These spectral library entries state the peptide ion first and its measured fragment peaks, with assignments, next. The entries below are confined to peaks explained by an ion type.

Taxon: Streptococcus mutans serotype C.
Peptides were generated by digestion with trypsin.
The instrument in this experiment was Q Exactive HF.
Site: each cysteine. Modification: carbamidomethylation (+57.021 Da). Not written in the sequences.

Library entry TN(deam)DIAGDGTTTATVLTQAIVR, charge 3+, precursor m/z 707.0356
155.081/30 [internal TA-H2O] 158.092/26 [y1-NH3]
173.092/71 [internal TA] 173.129/70 [internal TV-CO]
175.119/288 [y1] 187.145/48 [internal LT-CO]
201.123/98 [internal TV] 215.140/71 [internal LT]
217.081/27 [b2] 230.113/79 [internal TQ]
257.160/61 [y2-NH3] 274.187/144 [y2]
301.149/72 [internal TQA] 331.125/107 [internal GDGT]
332.107/199 [b3] 357.177/27 [internal DIAG]
387.271/145 [y3] 414.234/45 [internal LTQA]
417.199/100 [a4] 445.192/91 [b4]
458.308/243 [y4] 498.221/75 [b5-H2O]
516.225/102 [b5] 569.340/54 [y5-NH3]
586.365/330 [y5] 687.413/952 [y6]
688.277/77 [b7] 727.286/30 [b8-H2O]
782.487/51 [y7-H2O] 783.479/26 [y7-NH3]
800.497/999 [y7] 828.334/77 [b9-H2O]
846.343/81 [b9] 899.568/276 [y8]
929.389/109 [b10-H2O] 947.384/65 [b10]
982.594/49 [y9-H2O] 1000.614/316 [y9]
1030.432/93 [b11-H2O] 1048.445/29 [b11]
1053.631/53 [y10-H2O] 1071.644/94 [y10]
1101.467/28 [b12-H2O] 1154.681/56 [y11-H2O]
1202.525/232 [b13-H2O] 1220.517/25 [b13]
ID confidence: very likely, 95%